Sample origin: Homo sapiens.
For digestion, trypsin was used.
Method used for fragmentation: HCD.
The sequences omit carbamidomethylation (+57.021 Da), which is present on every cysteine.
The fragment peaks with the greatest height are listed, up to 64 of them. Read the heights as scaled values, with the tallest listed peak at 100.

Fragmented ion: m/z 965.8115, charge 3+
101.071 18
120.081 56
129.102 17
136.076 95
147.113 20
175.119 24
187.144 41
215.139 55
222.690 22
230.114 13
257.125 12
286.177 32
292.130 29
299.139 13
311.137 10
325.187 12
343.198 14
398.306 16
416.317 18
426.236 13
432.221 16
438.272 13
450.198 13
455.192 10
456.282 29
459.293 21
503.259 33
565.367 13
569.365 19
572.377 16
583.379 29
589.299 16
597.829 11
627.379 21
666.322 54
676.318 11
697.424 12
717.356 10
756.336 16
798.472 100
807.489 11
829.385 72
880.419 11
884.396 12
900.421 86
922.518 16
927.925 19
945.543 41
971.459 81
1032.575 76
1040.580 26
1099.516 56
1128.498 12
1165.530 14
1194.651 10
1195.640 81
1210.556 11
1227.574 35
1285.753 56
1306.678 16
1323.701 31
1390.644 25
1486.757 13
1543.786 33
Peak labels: 175.119 y1; 432.221 y3; 503.259 y4; 666.322 y5; 829.385 y6; 900.421 y7; 971.459 y8; 1099.516 y9; 1227.574 y10; 1390.644 y11; 927.925 y15^2; 456.282 b5; 569.365 b6; 697.424 b7; 798.472 b8; 1040.580 b10; 1194.651 b12; 1210.556 y10-17; 438.272 b5-18; 1323.701 b13-18; 1486.757 b14-18; 187.144 int. LT-28; 215.139 int. LT; 230.114 int. QT; 257.125 int. QQ; 286.177 int. LTA; 292.130 int. YQ; 311.137 int. FY; 325.187 int. IQT-18; 343.198 int. IQT; 455.192 int. YYQ; 756.336 int. PGFYYQ; 101.071 immonium Q; 120.081 immonium F; 136.076 immonium Y
Leading candidate: LGLTAIQTQNPGFYYQQAAYYAQER at M+1
P(correct): 0.90
Molecular formula: C132H192N34O40; Monoisotopic mass: 2893.4035 Da; Matched intensity: 64%; Bonds covered: 16 of 24; Protein match: Trafficking protein particle complex subunit 11 (TRAPPC11, Q7Z392); Protein positions: 336-360; Protein's organism: Homo sapiens; Stretches of unproven order: L1-A5, Q9-N10, P11-G12, F13-Y14, Q23-E24